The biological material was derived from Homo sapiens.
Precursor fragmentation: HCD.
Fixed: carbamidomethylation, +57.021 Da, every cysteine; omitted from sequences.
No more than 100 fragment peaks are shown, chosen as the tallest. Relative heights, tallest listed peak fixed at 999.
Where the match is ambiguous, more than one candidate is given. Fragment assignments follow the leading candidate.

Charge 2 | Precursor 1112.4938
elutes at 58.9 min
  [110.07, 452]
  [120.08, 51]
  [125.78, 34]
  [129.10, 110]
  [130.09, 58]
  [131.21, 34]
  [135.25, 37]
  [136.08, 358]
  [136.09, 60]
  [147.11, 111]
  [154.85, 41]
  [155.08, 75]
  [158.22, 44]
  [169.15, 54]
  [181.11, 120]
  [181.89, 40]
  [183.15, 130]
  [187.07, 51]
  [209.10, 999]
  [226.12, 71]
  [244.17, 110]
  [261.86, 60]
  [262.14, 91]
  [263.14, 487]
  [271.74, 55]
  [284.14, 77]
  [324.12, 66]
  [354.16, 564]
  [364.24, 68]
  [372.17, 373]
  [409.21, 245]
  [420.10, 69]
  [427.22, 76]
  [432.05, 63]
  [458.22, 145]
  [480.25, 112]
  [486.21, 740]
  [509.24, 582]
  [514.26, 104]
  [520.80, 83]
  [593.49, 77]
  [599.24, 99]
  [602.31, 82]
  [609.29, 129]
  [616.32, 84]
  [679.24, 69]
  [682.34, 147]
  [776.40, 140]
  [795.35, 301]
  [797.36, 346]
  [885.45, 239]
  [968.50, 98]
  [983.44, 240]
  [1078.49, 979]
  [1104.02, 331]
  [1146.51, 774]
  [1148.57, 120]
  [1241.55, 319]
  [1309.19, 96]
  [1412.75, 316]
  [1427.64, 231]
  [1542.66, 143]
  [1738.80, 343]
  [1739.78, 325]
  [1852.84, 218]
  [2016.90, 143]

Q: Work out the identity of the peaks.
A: 110.07 is imm. H; 120.08 is imm. F; 129.10 is y_1-H2O; 130.09 is y_1-NH3; 136.08 is imm. Y; 147.11 is y_1; 181.11 is a_2; 187.07 is int GQ[+0.9840]; 209.10 is b_2; 262.14 is y_2; 284.14 is int PW; 354.16 is b_3-H2O; 372.17 is b_3; 409.21 is y_3; 458.22 is a_4; 480.25 is y_4; 486.21 is b_4; 609.29 is y_5; 682.34 is b_6; 795.35 is y_7; 797.36 is b_7; 983.44 is b_8; 1078.49 is y_9; 1146.51 is b_9; 1241.55 is y_10; 1427.64 is y_11; 1542.66 is y_12; 1738.80 is y_14; 1852.84 is y_15

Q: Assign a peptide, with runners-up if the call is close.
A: HAYNPVDWYPWGQ[+0.9840]EAFDK [0.99]

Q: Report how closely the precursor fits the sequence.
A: Calculated m/z: 1112.4922; error: +1.5 ppm.

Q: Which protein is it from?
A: Spermatogenesis-associated protein 20 (SPATA20, Q8TB22), residues 76 to 93.

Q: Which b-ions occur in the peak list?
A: b2, b3, b4, b6, b7, b8 and b9.

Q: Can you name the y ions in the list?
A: y1, y2, y3, y4, y5, y7, y9, y10, y11, y12, y14 and y15.